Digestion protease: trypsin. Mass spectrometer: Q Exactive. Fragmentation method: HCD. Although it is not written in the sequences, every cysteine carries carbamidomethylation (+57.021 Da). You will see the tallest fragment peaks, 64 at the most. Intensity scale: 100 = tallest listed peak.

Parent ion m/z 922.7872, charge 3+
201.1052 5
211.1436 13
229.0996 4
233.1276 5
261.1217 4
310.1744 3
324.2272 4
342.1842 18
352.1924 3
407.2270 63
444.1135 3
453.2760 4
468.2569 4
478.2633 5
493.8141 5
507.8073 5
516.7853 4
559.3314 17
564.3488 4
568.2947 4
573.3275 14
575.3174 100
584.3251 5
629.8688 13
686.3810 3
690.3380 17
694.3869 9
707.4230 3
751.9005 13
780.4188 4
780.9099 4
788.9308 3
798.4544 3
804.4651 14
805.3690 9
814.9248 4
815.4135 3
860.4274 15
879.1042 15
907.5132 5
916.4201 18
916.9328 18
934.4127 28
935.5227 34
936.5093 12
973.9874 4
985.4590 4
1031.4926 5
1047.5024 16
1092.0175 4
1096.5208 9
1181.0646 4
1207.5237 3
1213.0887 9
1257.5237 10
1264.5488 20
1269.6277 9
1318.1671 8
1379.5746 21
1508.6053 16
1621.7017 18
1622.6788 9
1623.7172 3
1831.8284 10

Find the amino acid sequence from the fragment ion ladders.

The precursor appears at m/z 922.7872 with charge 3+; its neutral mass is 2765.340 Da.

y series, read from the C-terminus, starting from water plus a proton (19.018):
y2 310.1744: +291.1566 = tentatively K + Y, order unknown
y3 407.2270: +97.0526 = P
y4 478.2633: +71.0363 = A
y5 575.3174: +97.0541 = P
y6 690.3380: +115.0206 = D
y7 805.3690: +115.0310 = D
y8 934.4127: +129.0437 = E
y9 1047.5024: +113.0897 = L/I
y10 1207.5237: +160.0213 = C(+57.02)
y11 1264.5488: +57.0251 = G
y12 1379.5746: +115.0258 = D
y13 1508.6053: +129.0307 = E
y14 1621.7017: +113.0964 = L/I
y16 1831.8284: +210.1267 = tentatively L/I + P, order unknown
Step from the last y ion to MH+: 934.52 = an unread stretch

From a start of one proton (1.007), the b ions read from the N-terminal end:
b2 229.0996: +228.0923 = tentatively D + L/I, or E + V, or M + P, or N + N, order unknown
b3 342.1842: +113.0846 = L/I
b ion 584.3251: +242.1409 = tentatively E + L/I, or K + N, order unknown
b ion 798.4544: +214.1293 = tentatively L/I + T, order unknown
b ion 935.5227: +137.0683 = H

Together the steps give {228.0923}L{242.1409}{214.1293}H{210.1267}LEDGCLEDDPAP{291.1566}, with each open stretch written as its mass. Leu and Ile weigh the same, so both are written L.

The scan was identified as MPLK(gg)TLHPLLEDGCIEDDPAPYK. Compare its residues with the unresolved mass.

The gap of 228.0923 is MP, calculated 228.093.
The gap of 242.1409 is K(gg), calculated 242.138.
The gap of 214.1293 is TL, calculated 214.132.
The gap of 210.1267 is PL, calculated 210.137.
The gap of 291.1566 is YK, calculated 291.158.
The whole peptide comes to 2765.340 Da, against 2765.340 measured.

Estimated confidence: 99%
Assigned peaks:
ion	m/z
y2	310.1744
y3	407.2270
y4	478.2633
y5	575.3174
y6	690.3380
y7	805.3690
y8	934.4127
y9	1047.5024
y10	1207.5237
y11	1264.5488
y12	1379.5746
y13	1508.6053
y14	1621.7017
y16	1831.8284
y16++	916.4201
y19++	1092.0175
y20++	1213.0887
y21++	1269.6277
y22++	1318.1671
y22+++	879.1042
b2	229.0996
b3	342.1842
b4	584.3251
b6	798.4544
b7	935.5227
b7++	468.2569
b8++	516.7853
b9++	573.3275
b10++	629.8688
b11++	694.3869
b12++	751.9005
b13++	780.4188
b14++	860.4274
b18++	1096.5208
a2	201.1052
a7	907.5132
internal PL	211.1436
internal PY-CO	233.1276
internal PY	261.1217
internal PLL	324.2272
internal PLLED	568.2947
internal PLK(gg)TLH	804.4651